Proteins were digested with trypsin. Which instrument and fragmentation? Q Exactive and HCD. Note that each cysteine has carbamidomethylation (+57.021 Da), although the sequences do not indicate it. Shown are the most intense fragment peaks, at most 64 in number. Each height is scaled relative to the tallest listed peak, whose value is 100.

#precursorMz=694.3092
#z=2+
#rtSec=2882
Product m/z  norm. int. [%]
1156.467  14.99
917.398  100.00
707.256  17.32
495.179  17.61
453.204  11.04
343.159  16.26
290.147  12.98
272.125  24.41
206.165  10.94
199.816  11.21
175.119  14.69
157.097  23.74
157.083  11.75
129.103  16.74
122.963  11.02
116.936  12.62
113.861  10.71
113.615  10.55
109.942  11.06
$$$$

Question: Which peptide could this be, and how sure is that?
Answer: GVDAQPLPDCCR
Confidence: 99%

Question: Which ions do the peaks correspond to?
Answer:
- y(1), 175.119
- y(3), 495.179
- y(5), 707.256
- y(7), 917.398
- b(2), 157.097
- b(3), 272.125
- b(4), 343.159
- b(5)-H2O, 453.204
- a(2), 129.103